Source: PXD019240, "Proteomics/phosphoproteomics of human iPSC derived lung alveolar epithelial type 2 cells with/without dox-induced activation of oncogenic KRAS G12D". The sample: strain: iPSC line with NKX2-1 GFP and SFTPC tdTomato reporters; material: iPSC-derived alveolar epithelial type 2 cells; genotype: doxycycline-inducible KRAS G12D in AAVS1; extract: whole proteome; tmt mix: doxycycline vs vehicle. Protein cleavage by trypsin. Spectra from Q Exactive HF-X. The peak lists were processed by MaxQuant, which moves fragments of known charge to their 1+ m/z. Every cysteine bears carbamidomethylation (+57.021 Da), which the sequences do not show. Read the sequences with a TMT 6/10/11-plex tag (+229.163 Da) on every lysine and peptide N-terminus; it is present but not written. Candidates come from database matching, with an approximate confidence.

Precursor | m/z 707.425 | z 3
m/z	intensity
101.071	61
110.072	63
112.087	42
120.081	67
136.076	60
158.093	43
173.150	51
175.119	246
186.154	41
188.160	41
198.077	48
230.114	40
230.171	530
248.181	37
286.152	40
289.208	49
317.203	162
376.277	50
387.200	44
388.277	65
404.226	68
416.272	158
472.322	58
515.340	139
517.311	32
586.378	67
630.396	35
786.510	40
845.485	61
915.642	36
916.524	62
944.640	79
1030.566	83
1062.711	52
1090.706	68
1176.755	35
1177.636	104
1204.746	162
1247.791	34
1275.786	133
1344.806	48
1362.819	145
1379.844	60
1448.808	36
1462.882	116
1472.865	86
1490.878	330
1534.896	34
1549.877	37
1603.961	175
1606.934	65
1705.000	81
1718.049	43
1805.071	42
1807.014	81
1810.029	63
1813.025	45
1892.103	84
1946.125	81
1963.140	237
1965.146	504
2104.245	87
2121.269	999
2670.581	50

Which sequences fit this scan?
SVVAKFNASQLITQR
Probability correct: 99%

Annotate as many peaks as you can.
{"y1": 175.12, "y3": 404.23, "y4": 517.31, "y5": 630.40, "y7": 845.49, "y8": 916.52, "y9": 1030.57, "y10": 1177.64, "y11": 1534.90, "y13": 1705.00, "b1": 317.20, "b2": 416.27, "b3": 515.34, "b4": 586.38, "b5^2+": 472.32, "b6": 1090.71, "b7": 1204.75, "b8": 1275.79, "b9": 1362.82, "b10": 1490.88, "b11": 1603.96, "y1-17": 158.09, "y2-17": 286.15, "y3-17": 387.20, "b9-18": 1344.81, "b10-18": 1472.87, "a1": 289.21, "a2": 388.28, "a6": 1062.71, "a7": 1176.76, "a8": 1247.79, "a10": 1462.88, "internal-TQ": 230.11, "immonium Q": 101.07, "immonium R-17": 112.09, "immonium F": 120.08, "whole tag": 230.17}

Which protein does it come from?
Prohibitin-2 (PHB2, Q99623), residues 143 to 157.

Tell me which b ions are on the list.
b1, b2, b3, b4, b5, b6, b7, b8, b9, b10 and b11.

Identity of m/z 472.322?
The m/z 472.322 peak is b5^2+, meaning the first 5 residues (SVVAK), charge 2+.